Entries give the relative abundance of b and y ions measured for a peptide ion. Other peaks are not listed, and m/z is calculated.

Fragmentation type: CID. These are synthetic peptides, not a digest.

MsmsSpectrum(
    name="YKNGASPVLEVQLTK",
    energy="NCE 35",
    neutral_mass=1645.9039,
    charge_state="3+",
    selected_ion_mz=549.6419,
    mz=[181.1259,232.1186,245.1552,248.1605,267.6372,292.1656,294.6894,311.1532,359.6796,361.2445,406.2085,409.2138,415.7527,463.2299,465.2870,465.7558,489.3031,513.8134,530.2771,534.2671,557.3293,579.8113,588.3715,592.8479,621.2991,621.3586,643.8406,678.3801,700.3826,717.4141,718.3519,742.4276,750.9065,817.4203,830.4982,929.5666,930.5043,1026.6194,1059.5470,1113.6514,1158.6154],
    intensity=[2,1,4,15,1,7,5,3,14,23,3,17,48,9,11,38,30,85,57,25,3,17,51,10,39,39,27,6,43,100,39,20,28,36,63,8,9,3,2,1,1],
    annotation=["y3^2+","b4^2+","y4^2+","y2","b5^2+","b2","y5^2+","b6^2+","b7^2+","y3","b3","b8^2+","y7^2+","b4","y8^2+","b9^2+","y4","y9^2+","b10^2+","b5","y10^2+","b11^2+","y5","y11^2+","b6","y12^2+","b12^2+","y13^2+","b13^2+","y6","b7","y14^2+","b14^2+","b8","y7","y8","b9","y9","b10","y10","b11"]
)

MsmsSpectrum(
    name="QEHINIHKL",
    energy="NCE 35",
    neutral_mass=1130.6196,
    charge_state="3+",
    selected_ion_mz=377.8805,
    mz=[130.6021,132.1019,198.0873,199.1315,254.6293,255.6736,258.1085,260.1969,311.6508,312.6950,369.2371,395.1674,397.2558,436.7223,437.7665,508.2514,510.3398,622.2944,624.3828,735.3784,737.4669,872.4373,874.5258],
    intensity=[2,18,1,9,4,19,5,39,7,42,100,9,91,12,80,9,85,4,41,1,2,1,1],
    annotation=["y2^2+","y1","b3^2+","y3^2+","b4^2+","y4^2+","b2","y2","b5^2+","y5^2+","y6^2+","b3","y3","b7^2+","y7^2+","b4","y4","b5","y5","b6","y6","b7","y7"]
)

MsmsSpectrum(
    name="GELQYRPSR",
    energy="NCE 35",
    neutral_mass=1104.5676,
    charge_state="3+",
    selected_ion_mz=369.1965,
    mz=[131.5791,175.1190,180.1055,187.0713,258.1561,262.1510,300.1554,339.6877,359.2037,374.1928,403.7170,422.7192,428.2140,460.2591,466.2352,515.3049,524.7803,591.2773,678.3682,747.3784,919.5108],
    intensity=[1,1,1,15,2,1,3,12,6,1,20,1,1,100,1,1,1,1,1,1,1],
    annotation=["y2^2+","y1","y3^2+","b2","y4^2+","y2","b3","y5^2+","y3","b6^2+","y6^2+","b7^2+","b4","y7^2+","b8^2+","y4","y8^2+","b5","y5","b6","y7"]
)

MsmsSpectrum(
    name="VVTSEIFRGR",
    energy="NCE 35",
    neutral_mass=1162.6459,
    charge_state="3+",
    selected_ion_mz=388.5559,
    mz=[116.5738,175.1190,194.6244,199.1441,232.1404,268.1586,300.1918,324.7007,432.7379,466.7636,495.2744,516.2664,532.7960,535.3099,629.3505,648.3940,776.4189,777.4366],
    intensity=[1,1,1,100,1,2,5,8,17,1,1,2,36,1,1,1,1,1],
    annotation=["y2^2+","y1","y3^2+","b2","y2","y4^2+","b3","y5^2+","y7^2+","b8^2+","b9^2+","b5","y9^2+","y4","b6","y5","b7","y6"]
)

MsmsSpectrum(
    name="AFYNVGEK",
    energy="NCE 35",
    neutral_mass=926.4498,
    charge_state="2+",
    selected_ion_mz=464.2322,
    mz=[147.1128,219.1128,276.1554,333.1768,355.1794,382.1761,428.7136,432.2453,496.2191,546.2882,595.2875,652.3090,709.3515,781.3515,856.4199],
    intensity=[1,21,1,5,4,4,9,3,1,11,3,1,100,2,2],
    annotation=["y1","b2","y2","y3","y6^2+","b3","y7^2+","y4","b4","y5","b5","b6","y6","b7","y7"]
)

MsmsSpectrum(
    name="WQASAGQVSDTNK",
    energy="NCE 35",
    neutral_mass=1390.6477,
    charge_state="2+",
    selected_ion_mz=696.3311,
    mz=[261.1557,315.1452,332.1690,362.2034,386.1823,396.1983,460.2276,473.2143,477.2303,503.7436,539.2622,544.2514,564.2624,601.2729,603.2914,663.3308,729.3315,791.3893,828.3999,848.4108,915.4319,919.4479,1006.4800,1030.4589,1077.5171,1131.5065,1205.5757,1245.5494],
    intensity=[2,26,1,7,13,1,1,3,8,1,1,6,24,2,4,15,4,5,9,40,3,19,39,6,100,1,2,2],
    annotation=["y2","b2","y6^2+","y3","b3","y7^2+","y9^2+","b4","y4","y10^2+","y11^2+","b5","y5","b6","y12^2+","y6","b7","y7","b8","y8","b9","y9","y10","b10","y11","b11","y12","b12"]
)

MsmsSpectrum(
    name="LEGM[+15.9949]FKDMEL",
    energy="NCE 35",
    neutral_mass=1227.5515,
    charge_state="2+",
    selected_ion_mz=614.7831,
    mz=[243.1339,261.1445,300.1554,318.1571,361.6807,392.1850,419.1942,447.1908,465.2090,484.7144,493.7197,507.2119,549.2357,558.2410,594.2592,635.3069,722.3542,782.3753,837.3811,929.4107,968.4216,986.4322,1097.4642,1115.4747],
    intensity=[33,7,4,1,1,3,1,18,13,16,5,2,100,10,10,9,8,15,9,3,36,54,27,5],
    annotation=["b2","y2","b3","y5^2+","b6^2+","y3","b7^2+","b4","y7^2+","b8^2+","y8^2+","y4","b9^2+","y9^2+","b5","y5","b6","y6","b7","y7","b8","y8","b9","y9"]
)

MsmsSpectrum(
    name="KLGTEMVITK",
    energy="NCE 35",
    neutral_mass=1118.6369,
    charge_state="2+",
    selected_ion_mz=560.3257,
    mz=[242.1863,248.1605,265.1526,296.1804,299.2078,330.6729,361.2445,380.2071,400.2554,411.2255,436.7491,460.3130,487.2730,496.2783,529.2980,591.3535,660.3385,720.3961,759.4069,821.4437,872.4910,878.4652,973.5387,991.5493],
    intensity=[8,20,1,1,1,1,12,1,1,1,1,5,9,2,7,11,5,8,17,6,36,100,26,82],
    annotation=["b2","y2","b5^2+","y5^2+","b3","b6^2+","y3","b7^2+","b4","y7^2+","b8^2+","y4","b9^2+","y9^2+","b5","y5","b6","y6","b7","y7","b8","y8","b9","y9"]
)

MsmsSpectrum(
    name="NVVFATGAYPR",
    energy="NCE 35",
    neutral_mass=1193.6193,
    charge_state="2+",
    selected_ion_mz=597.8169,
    mz=[175.1190,214.1186,272.1717,282.1505,313.1870,368.1928,435.2350,441.7271,460.2554,491.2613,506.2722,531.2925,540.7955,563.2936,632.3402,664.3413,689.3617,735.3784,760.3988,882.4468,923.4622,981.5153,1020.5149,1080.5836],
    intensity=[2,18,41,1,46,1,40,1,14,21,11,19,3,38,23,33,5,33,26,100,43,82,1,1],
    annotation=["y1","b2","y2","y5^2+","b3","y7^2+","y3","y8^2+","b4","y9^2+","y4","b5","y10^2+","y5","b6","y6","b7","y7","b8","y8","b9","y9","b10","y10"]
)

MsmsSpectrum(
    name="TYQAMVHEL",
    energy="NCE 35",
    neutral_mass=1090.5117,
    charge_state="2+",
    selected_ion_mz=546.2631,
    mz=[249.1396,261.1445,265.1183,314.6598,350.1783,393.1768,398.2034,414.2076,416.1945,464.2140,480.7158,495.7393,497.2718,595.2545,628.3123,694.3229,699.3494,827.4080,831.3818,960.4244,990.4713],
    intensity=[1,2,37,3,1,17,69,53,3,21,21,9,36,13,37,33,76,100,8,4,1],
    annotation=["y4^2+","y2","b2","y5^2+","y6^2+","b3","y3","y7^2+","b7^2+","b4","b8^2+","y8^2+","y4","b5","y5","b6","y6","y7","b7","b8","y8"]
)

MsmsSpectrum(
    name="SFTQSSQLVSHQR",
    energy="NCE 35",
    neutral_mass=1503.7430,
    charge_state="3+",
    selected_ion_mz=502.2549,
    mz=[152.0924,175.1190,220.6219,235.1077,264.1379,303.1775,313.6721,336.1554,370.2141,434.2434,440.2365,464.2140,477.7594,521.2755,527.2685,551.2460,585.3047,601.7936,626.3369,635.8286,638.2780,665.8229,709.3628,739.4210,766.3366,867.4796,879.4207,978.4891,1041.5436],
    intensity=[1,1,1,10,1,1,1,2,1,1,1,2,3,12,4,1,13,1,7,100,1,1,1,1,1,1,1,1,1],
    annotation=["y2^2+","y1","y3^2+","b2","y4^2+","y2","y5^2+","b3","y6^2+","y7^2+","y3","b4","y8^2+","y9^2+","y4","b5","y10^2+","b11^2+","y5","y11^2+","b6","b12^2+","y12^2+","y6","b7","y7","b8","b9","y9"]
)

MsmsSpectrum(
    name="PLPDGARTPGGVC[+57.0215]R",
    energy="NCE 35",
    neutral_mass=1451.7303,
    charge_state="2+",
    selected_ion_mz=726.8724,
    mz=[211.1441,308.1969,335.1496,354.1954,373.6843,423.2238,434.2180,451.7349,453.2456,480.2453,487.2534,491.2395,510.2671,515.7642,548.2609,551.2824,559.8013,573.2776,621.8040,639.8166,645.3137,678.3461,707.3835,746.3614,808.4312,902.4625,905.4839,962.5054,973.4996,1019.5269,1030.5211,1118.5953,1145.5480,1242.6008,1278.6260,1355.6848],
    intensity=[1,1,1,1,1,1,1,1,1,1,1,1,1,100,1,1,1,1,14,1,13,2,3,7,2,1,1,1,1,1,1,1,1,1,1,1],
    annotation=["b2","b3","y2","b7^2+","y7^2+","b4","y3","y8^2+","b9^2+","b5","y9^2+","y4","b11^2+","y10^2+","y5","b6","b12^2+","y11^2+","y12^2+","b13^2+","y6","y13^2+","b7","y7","b8","y8","b9","b10","y9","b11","y10","b12","y11","y12","b13","y13"]
)

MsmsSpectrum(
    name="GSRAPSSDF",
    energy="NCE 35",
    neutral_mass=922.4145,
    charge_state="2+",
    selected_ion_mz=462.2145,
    mz=[145.0608,166.0863,235.1295,278.6455,281.1132,301.1619,322.1616,368.1452,372.1990,379.6750,390.1878,433.7038,455.1772,469.2518,552.2300,556.2838,623.2672,643.3158,758.3428,779.3682],
    intensity=[1,29,2,1,23,10,1,6,24,100,1,1,2,3,23,17,8,35,76,2],
    annotation=["b2","y1","b5^2+","b6^2+","y2","b3","b7^2+","y3","b4","b8^2+","y7^2+","y8^2+","y4","b5","y5","b6","y6","b7","b8","y7"]
)

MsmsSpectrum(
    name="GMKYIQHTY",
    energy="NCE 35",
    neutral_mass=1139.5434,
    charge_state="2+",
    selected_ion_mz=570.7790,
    mz=[182.0812,189.0692,283.1288,297.1594,317.1642,331.1689,361.1887,420.1878,429.7182,476.7480,480.2275,480.2420,542.2682,548.2463,593.3116,661.3304,721.3702,824.3937,858.4291,952.4887,959.4767],
    intensity=[3,2,19,1,7,1,1,25,20,47,100,100,9,24,22,27,19,51,32,9,2],
    annotation=["y1","b2","y2","b5^2+","b3","y5^2+","b6^2+","y3","b7^2+","y7^2+","b4","b8^2+","y8^2+","y4","b5","y5","b6","y6","b7","y7","b8"]
)